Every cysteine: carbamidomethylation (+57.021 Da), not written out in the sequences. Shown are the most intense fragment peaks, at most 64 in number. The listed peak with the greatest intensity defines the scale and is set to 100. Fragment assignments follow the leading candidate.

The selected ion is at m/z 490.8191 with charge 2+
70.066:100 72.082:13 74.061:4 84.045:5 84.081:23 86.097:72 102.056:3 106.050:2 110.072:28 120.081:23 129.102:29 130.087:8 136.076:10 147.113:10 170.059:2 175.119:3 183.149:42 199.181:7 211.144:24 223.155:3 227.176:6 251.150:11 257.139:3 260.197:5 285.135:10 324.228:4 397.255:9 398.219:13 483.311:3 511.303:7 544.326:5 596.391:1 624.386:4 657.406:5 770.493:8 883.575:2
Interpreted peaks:
m/z 147.113: y1
m/z 260.197: y2
m/z 397.255: y3
m/z 544.326: y4
m/z 657.406: y5
m/z 770.493: y6
m/z 883.575: y7
m/z 211.144: b2
m/z 324.228: b3
m/z 129.102: y1-18
m/z 130.087: y1-17
m/z 183.149: a2
m/z 199.181: internal LI-28
m/z 223.155: internal HL-28
m/z 227.176: internal LI
m/z 251.150: internal HL
m/z 257.139: internal FH-28
m/z 285.135: internal FH
m/z 398.219: internal IFH
m/z 511.303: internal IIFH
m/z 70.066: immonium P
m/z 84.081: immonium K-17
m/z 86.097: immonium L/I
m/z 110.072: immonium H
m/z 120.081: immonium F
Call: PLIIFHLK (0.99)
Error: +1.8 ppm
Intensity explained: 90%
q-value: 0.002
Specificity: one end was not made by the enzyme
Order taken from the database: none

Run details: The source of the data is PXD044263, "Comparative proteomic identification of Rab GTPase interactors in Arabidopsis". The sample comes from Arabidopsis thaliana. Recorded for this sample: strain: Col-0; material: roots; treatment: naphthyl acetic acid; dose: 5 µM; time: 3 days after treatment (17 days growth); medium: 0.3x Murashige and Skoog, 1% sucrose, liquid; extract: anti-GFP co-immunoprecipitation of crosslinked microsomes. Proteins were digested with trypsin. The spectra were recorded on Q Exactive.